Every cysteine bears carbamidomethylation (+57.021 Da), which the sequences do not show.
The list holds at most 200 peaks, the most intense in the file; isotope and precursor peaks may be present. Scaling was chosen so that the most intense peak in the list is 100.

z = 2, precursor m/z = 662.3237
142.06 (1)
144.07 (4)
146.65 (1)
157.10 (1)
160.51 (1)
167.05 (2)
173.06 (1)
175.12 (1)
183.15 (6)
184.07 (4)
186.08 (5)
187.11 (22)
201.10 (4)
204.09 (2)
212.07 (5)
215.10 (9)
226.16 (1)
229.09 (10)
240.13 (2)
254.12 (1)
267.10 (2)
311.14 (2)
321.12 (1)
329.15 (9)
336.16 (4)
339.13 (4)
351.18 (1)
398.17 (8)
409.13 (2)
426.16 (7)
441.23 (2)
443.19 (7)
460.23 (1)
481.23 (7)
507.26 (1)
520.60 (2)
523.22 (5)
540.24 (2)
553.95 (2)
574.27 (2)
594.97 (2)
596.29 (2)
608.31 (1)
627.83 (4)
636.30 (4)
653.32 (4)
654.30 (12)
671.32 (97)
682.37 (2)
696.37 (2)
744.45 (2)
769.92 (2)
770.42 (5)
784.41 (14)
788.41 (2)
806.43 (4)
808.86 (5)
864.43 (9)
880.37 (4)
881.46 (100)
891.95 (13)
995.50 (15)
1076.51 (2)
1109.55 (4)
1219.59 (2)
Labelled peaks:
* 460.23 = y5
* 574.27 = y6
* 671.32 = y7
* 336.16 = y7++
* 784.41 = y8
* 881.46 = y9
* 441.23 = y9++
* 995.50 = y10
* 1109.55 = y11
* 215.10 = b2
* 329.15 = b3
* 443.19 = b4
* 540.24 = b5
* 173.06 = y2-NH3
* 229.09 = y3-H2O
* 654.30 = y7-NH3
* 311.14 = b3-H2O
* 426.16 = b4-NH3
* 523.22 = b5-NH3
* 636.30 = b6-NH3
* 187.11 = a2
* 596.29 = int. PNRGGN
Candidates: {"DVNNPLPNRGGNG": "99%"}
Modified residues: none; Elemental formula: C53H86N20O20; Calculated mass: 1322.6327 Da; Precursor error: +0.1 ppm; Explained intensity: 71%; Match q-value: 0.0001; Taxon: Mus musculus

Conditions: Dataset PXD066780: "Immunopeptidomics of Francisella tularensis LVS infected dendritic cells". Digestion protocol: none (no protease). Instrument for these spectra: Q Exactive.